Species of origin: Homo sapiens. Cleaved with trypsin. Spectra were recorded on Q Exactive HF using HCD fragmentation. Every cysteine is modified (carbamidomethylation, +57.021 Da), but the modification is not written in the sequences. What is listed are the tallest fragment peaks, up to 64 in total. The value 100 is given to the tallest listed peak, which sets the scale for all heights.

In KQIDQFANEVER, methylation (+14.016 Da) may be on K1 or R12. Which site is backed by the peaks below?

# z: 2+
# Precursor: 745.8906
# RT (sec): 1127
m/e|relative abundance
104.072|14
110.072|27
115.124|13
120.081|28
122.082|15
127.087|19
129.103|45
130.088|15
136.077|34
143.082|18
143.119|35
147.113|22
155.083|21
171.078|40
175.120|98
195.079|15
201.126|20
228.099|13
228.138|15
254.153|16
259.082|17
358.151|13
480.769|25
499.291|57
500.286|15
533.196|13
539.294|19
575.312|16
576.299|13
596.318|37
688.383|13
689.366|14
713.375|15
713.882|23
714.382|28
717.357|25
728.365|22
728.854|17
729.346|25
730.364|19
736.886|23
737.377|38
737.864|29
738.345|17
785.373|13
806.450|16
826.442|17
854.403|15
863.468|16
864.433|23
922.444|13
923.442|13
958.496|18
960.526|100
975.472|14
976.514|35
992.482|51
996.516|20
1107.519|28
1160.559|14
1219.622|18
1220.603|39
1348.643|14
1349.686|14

Take y1 at 175.120, b4 at 499.291 and y8 at 992.482: this evidence fits K1 and not R12. With the modification at K1, the peptide reads K(+14.02)QIDQFANEVER.

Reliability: 90%
Ion assignments: 175.120 -> y1, 717.357 -> y6, 864.433 -> y7, 992.482 -> y8, 1107.519 -> y9, 1220.603 -> y10, 1348.643 -> y11, 499.291 -> b4, 975.472 -> y8-NH3, 254.153 -> b2-NH3, 115.124 -> a1, 736.886 -> precursor-H2O^2, 737.377 -> precursor-NH3^2, 120.081 -> immonium F